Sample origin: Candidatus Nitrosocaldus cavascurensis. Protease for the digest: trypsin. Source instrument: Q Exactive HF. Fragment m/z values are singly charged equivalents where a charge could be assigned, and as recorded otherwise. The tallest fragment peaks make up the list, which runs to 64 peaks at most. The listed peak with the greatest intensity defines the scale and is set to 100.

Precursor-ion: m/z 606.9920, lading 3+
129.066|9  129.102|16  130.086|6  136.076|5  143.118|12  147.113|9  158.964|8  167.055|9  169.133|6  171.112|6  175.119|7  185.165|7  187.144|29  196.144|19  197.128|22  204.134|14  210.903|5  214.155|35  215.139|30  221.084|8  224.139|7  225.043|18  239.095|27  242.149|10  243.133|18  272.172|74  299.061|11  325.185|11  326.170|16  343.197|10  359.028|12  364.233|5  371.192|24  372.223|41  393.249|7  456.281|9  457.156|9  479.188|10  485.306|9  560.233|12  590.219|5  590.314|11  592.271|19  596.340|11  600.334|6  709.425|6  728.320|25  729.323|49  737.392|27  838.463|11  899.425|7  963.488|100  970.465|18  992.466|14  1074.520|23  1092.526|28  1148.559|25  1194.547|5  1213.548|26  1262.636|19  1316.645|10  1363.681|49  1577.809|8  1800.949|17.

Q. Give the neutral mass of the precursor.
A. First m/z − 1.00728, then × 3: 1817.954 Da.

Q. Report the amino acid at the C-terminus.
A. K = lysine.

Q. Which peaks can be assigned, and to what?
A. 147.11 y(1) +K; 204.13 y(2) +G; 372.22 y(4) +PA; 485.31 y(5) +I; 600.33 y(6) +D; 737.39 y(7) +H; 963.49 y(9) +PE; 1092.53 y(10) +E; 1262.64 y(12) +GI; 1363.68 y(13) +T; 1577.81 y(15) +TI; 242.15 b(2) +QI; 343.20 b(3) +T; 456.28 b(4) +I; 129.10 y(1)-H2O; 130.09 y(1)-NH3; 1074.52 y(10)-H2O; 224.14 b(2)-H2O; 325.19 b(3)-H2O; 326.17 b(3)-NH3; 596.34 b(6)-H2O; 709.43 b(7)-H2O; 838.46 b(8)-H2O; 1316.65 b(12)-H2O; 214.16 a(2); 129.07 internal AG; 143.12 internal GI-CO; 171.11 internal GI; 187.14 internal IT-CO; 197.13 internal IT-H2O; 215.14 internal IT; 243.13 internal IE; 479.19 internal PEHD; 592.27 internal PEHDI

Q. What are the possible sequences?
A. QITITGIEPEHDIPAGK
Reliability: near certain, 99%

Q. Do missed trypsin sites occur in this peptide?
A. No missed cleavages.

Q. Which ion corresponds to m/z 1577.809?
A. mz=1577.809; ion=y(15); description=the last 15 residues (TITGIEPEHDIPAGK), charge 1+

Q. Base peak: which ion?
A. The peak at m/z 963.488 is y(9): the last 9 residues (PEHDIPAGK), charge 1+.